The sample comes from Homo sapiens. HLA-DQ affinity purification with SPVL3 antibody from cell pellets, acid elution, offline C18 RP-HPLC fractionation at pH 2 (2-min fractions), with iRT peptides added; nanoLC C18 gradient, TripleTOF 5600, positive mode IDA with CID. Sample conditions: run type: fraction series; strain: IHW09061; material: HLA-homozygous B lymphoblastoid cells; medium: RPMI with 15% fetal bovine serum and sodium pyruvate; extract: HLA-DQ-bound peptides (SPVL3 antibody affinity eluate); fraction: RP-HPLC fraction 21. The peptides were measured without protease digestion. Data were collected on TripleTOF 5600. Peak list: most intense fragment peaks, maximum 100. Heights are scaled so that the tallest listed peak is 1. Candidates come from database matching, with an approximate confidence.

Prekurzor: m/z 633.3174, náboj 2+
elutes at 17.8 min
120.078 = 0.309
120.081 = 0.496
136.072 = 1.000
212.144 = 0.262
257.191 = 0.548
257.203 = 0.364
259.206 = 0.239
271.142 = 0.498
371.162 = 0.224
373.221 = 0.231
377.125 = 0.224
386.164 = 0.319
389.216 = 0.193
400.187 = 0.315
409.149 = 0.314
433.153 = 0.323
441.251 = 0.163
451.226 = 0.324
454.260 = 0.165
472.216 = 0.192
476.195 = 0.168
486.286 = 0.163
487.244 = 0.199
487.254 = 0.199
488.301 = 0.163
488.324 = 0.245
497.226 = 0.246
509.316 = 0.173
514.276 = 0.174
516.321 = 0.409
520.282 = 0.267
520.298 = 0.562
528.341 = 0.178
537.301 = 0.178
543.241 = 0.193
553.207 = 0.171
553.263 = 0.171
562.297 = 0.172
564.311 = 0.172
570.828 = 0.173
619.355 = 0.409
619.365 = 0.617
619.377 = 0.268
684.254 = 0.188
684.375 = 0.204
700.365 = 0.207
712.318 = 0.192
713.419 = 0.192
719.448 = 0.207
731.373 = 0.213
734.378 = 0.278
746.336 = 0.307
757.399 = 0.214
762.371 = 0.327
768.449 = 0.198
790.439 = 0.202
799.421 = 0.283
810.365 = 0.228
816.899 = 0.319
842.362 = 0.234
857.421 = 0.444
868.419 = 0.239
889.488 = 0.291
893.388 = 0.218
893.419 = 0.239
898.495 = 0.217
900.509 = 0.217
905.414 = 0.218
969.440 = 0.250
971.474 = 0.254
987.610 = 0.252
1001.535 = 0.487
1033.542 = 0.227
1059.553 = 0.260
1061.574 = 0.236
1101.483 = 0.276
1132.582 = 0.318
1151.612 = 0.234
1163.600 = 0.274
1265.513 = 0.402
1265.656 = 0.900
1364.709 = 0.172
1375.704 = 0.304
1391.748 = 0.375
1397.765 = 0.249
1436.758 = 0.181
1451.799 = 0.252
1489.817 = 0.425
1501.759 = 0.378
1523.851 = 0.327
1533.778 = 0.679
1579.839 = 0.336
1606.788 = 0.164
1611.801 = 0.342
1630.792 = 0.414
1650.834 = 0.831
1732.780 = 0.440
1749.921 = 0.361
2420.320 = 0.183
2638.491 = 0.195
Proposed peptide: MKIFVGNVDGAD (very likely, 90%)
Modifications: none | Cleavages seen: 7 of 11 | Protein's organism: Homo sapiens | Stretches of unproven order: M1-I3, G6-N7, D9-G10
Assigned peaks: 377.125: y4, 476.195: y5, 746.336: y8, 893.388: y9, 373.221: b3, 520.298: b4, 619.365: b5, 790.439: b7, 889.488: b8, 1061.574: b10, 1132.582: b11, 1033.542: a10, 120.081: Imm-F